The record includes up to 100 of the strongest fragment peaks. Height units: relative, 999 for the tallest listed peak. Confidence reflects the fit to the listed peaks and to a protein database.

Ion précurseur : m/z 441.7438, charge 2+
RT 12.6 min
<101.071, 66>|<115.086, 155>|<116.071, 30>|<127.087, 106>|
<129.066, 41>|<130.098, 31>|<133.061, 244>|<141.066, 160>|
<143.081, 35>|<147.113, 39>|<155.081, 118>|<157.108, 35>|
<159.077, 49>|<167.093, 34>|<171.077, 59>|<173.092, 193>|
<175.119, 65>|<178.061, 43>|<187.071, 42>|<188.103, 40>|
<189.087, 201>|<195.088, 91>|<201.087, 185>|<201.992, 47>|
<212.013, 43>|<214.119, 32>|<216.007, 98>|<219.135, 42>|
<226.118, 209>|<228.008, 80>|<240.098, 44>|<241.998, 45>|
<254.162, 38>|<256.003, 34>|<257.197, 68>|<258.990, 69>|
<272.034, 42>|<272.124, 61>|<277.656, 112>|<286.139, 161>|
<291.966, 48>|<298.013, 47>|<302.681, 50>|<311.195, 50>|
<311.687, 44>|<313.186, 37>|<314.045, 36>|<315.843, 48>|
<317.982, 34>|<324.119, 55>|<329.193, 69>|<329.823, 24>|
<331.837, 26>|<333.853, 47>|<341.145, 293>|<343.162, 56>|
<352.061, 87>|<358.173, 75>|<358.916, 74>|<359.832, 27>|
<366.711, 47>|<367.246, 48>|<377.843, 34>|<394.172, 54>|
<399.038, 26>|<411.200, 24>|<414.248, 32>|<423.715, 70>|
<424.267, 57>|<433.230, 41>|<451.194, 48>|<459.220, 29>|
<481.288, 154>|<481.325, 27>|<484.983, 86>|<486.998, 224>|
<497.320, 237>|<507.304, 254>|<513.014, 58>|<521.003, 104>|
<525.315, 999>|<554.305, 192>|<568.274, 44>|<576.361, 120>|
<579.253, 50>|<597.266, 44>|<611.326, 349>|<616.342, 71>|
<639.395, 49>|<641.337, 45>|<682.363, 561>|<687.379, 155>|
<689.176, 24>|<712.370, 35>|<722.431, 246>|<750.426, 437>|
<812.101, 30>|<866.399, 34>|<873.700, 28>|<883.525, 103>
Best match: RPLGTPQN
How sure: very high
Mods: none
Elemental formula: C37H63N13O12
Calculated mass: 881.4719 Da
Precursor error: +1.3 ppm
Backbone bonds with an ion: 6 of 7
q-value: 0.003
From protein: Collagen type V alpha 1 chain (COL5A1, A0A8C6FR85)
Protein positions: 1636-1643
Precursor neutral mass: 881.473 Da
Termini: one end was not made by the enzyme
Assigned peaks: immonium Q = 101.071; y1 = 133.061; b2 = 254.162; b6-H2O++ = 302.681; b6++ = 311.687; y3-NH3 = 341.145; y3 = 358.173; b7-H2O++ = 366.711; b3 = 367.246; b4 = 424.267; prec-NH3++ = 433.230; y4 = 459.220; a5 = 497.320; b5-H2O = 507.304; b5 = 525.315; a7 = 722.431; b7 = 750.426

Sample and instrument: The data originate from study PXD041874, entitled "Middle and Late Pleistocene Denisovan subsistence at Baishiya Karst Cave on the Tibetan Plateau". Experimental condition: material: bone; setting: modern reference specimen. The digesting enzyme was trypsin. Analysis was carried out on Orbitrap Exploris 480.